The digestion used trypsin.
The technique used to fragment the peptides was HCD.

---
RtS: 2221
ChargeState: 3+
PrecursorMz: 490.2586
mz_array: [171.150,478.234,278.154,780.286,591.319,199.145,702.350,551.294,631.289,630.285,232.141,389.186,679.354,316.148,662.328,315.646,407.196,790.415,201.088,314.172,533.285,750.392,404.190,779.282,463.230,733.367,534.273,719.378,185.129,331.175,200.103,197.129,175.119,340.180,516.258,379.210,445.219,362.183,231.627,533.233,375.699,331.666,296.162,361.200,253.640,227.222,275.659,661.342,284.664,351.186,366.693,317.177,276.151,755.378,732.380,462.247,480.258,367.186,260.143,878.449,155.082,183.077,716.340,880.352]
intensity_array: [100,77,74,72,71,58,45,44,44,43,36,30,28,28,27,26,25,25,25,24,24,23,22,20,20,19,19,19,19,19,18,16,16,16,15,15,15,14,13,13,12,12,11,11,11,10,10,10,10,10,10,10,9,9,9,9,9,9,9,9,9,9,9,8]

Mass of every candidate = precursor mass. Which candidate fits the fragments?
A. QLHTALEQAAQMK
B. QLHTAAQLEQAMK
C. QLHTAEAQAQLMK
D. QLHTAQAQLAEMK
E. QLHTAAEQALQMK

Answer: D (QLHTAQAQLAEMK). The b and y ions that match come to 5 for A, 8 for B, 5 for C, 16 for D and 5 for E.

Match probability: 99%
Identified fragments: AE-H2O internal at 183.077; LA internal at 185.129; AQ internal at 200.103; AE internal at 201.088; b4-H2O^2 at 231.627; y2-H2O at 260.143; b5^2 at 276.151; y2 at 278.154; y5^2 at 296.162; LAE internal at 314.172; b6-H2O^2 at 331.175; b6-NH3^2 at 331.666; b6^2 at 340.180; y6-H2O^2 at 351.186; b3-H2O at 361.200; b3-NH3 at 362.183; b7-H2O^2 at 366.693; b7-NH3^2 at 367.186; b7^2 at 375.699; b3 at 379.210; y3-H2O at 389.186; y3 at 407.196; b4-H2O at 462.247; b4-NH3 at 463.230; y4 at 478.234; b4 at 480.258; b5-H2O at 533.285; b5-NH3 at 534.273; b5 at 551.294; y5 at 591.319; b6-H2O at 661.342; b6-NH3 at 662.328; b6 at 679.354; y6-NH3 at 702.350; y6 at 719.378; b7-H2O at 732.380; b7-NH3 at 733.367; b7 at 750.392; y7 at 790.415; b8 at 878.449